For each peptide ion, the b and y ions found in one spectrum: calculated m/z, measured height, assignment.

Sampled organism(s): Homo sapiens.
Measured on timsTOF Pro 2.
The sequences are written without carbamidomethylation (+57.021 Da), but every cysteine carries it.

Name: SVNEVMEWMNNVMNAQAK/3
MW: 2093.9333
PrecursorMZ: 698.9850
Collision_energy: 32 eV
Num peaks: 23
301.151 56 b3
346.208 82 y3
417.246 60 y4
430.193 45 b4
529.262 70 b5
531.289 79 y5
653.805 62 y11^2+
660.302 59 b6
662.329 100 y6
718.326 80 y12^2+
761.397 87 y7
783.847 81 y13^2+
789.345 56 b7
875.440 68 y8
975.424 40 b8
989.483 100 y9
1106.464 38 b9
1120.524 16 y10
1306.603 21 y11
1334.550 31 b11
1433.619 28 b12
1566.686 18 y13
1665.755 15 y14

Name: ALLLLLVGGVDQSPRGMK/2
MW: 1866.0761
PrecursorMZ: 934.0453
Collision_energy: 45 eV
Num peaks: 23
298.213 74 b3
411.297 49 b4
491.276 28 y4
524.381 100 b5
588.329 70 y5
637.465 40 b6
675.361 43 y6
736.533 59 b7
793.555 40 b8
803.419 82 y7
850.576 17 b9
918.446 18 y8
949.644 30 b10
1017.515 49 y9
1064.671 18 b11
1074.536 36 y10
1131.557 75 y11
1192.730 29 b12
1230.626 81 y12
1279.762 33 b13
1343.710 20 y13
1456.794 13 y14
1569.878 30 y15

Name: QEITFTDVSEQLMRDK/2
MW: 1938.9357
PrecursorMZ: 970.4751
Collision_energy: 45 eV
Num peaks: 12
258.108 100 b2
371.193 94 b3
472.240 47 b4
662.365 90 y5
720.356 67 b6
790.424 43 y6
835.383 77 b7
919.467 69 y7
1006.499 70 y8
1105.567 75 y9
1150.526 85 b10
1569.758 88 y13

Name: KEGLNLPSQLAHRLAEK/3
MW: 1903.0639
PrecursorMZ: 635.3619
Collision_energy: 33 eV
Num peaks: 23
347.193 70 y3
377.222 6 y6^2+
420.235 64 b8^2+
428.250 58 b4
460.277 74 y4
484.264 58 b9^2+
540.806 5 b10^2+
576.325 96 b11^2+
616.378 37 y5
625.354 92 y11^2+
655.377 30 b6
738.918 56 y13^2+
753.437 47 y6
795.460 45 y14^2+
814.965 100 b15^2+
823.970 59 y15^2+
824.474 69 y7
888.492 55 y16^2+
937.558 26 y8
967.521 39 b9
1080.605 50 b10
1152.648 50 y10
1249.701 44 y11